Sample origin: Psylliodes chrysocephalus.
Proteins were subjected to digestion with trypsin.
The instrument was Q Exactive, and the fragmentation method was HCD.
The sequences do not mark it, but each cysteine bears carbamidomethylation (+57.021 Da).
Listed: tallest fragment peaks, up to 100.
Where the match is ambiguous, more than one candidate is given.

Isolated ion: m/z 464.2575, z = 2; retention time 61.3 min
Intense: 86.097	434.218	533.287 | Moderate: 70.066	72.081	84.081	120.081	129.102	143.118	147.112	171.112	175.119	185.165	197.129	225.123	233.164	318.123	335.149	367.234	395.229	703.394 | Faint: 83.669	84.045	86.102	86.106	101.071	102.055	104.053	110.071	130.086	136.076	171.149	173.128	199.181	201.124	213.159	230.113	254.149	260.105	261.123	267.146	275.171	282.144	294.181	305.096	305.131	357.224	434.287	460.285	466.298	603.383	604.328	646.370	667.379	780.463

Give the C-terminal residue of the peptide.
Arginine, i.e. R.

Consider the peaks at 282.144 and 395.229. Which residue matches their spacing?
Here the gap is 113.085, a match for leucine or isoleucine (L/I) with its residue mass of 113.084.

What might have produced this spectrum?
#1 (-17.03)-QLGLVVCR	very strong

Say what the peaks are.
y1 at 175.119, y2 at 335.149, y3 at 434.218, y4 at 533.287, y4 2+ at 267.146, y5 at 646.370, y6 at 703.394, b2 at 225.123, b3 at 282.144, b4 at 395.229, y2-NH3 at 318.123, a1 at 84.045, a2 at 197.129, a3 at 254.149, a4 at 367.234, LG-CO internal at 143.118, LG internal at 171.112, LV-CO internal at 185.165, LV internal at 213.159, VC internal at 260.105, imm(V) at 72.081, imm(L/I) at 86.097, imm(Q) at 101.071

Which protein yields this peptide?
U6 snRNA-associated Sm-like protein LSm7 (PSYICH_LOCUS12576, A0A9P0D6D2), residues 84 to 91.

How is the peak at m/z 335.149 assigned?
The peak at m/z 335.149 comes from y2, that is, the last 2 residues (CR), charge 1+.